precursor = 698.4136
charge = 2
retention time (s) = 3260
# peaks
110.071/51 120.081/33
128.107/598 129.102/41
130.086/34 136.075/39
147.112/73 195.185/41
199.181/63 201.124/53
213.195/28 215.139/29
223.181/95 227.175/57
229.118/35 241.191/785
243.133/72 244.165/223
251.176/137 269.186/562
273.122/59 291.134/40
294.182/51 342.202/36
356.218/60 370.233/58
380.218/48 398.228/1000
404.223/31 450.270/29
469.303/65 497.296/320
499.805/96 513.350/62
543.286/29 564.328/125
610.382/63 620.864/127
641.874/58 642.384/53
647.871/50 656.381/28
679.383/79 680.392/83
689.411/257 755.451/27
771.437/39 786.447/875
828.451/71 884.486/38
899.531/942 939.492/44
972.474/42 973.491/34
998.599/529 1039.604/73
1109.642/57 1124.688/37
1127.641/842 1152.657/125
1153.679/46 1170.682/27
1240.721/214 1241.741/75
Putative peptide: (+42.01)-LLEVLSGERLPK 0.50 or (+42.01)-LLEVISGERLPK 0.50
Neutral mass: 1394.813 Da
Assigned peaks (first sequence): 128.107 [a1], 129.102 [y1-H2O], 130.086 [y1-NH3], 147.112 [y1], 201.124 [internal LS], 215.139 [internal LE-CO], 229.118 [internal EV], 241.191 [a2], 243.133 [internal LE], 244.165 [y2], 251.176 [b2-H2O], 269.186 [b2], 342.202 [internal LEV], 370.233 [a3], 380.218 [b3-H2O], 398.228 [b3], 450.270 [y8++], 469.303 [a4], 497.296 [b4], 499.805 [y9++], 513.350 [y4], 564.328 [y10++], 610.382 [b5], 620.864 [y11++], 689.411 [prec-H2O++], 786.447 [y7], 899.531 [y8], 998.599 [y9], 1109.642 [y10-H2O], 1127.641 [y10], 1152.657 [b10], 1240.721 [y11]

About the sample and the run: Source species: Homo sapiens. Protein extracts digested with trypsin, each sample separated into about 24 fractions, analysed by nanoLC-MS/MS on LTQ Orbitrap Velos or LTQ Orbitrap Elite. Proteins were cut into peptides with trypsin. Fragmentation used: HCD.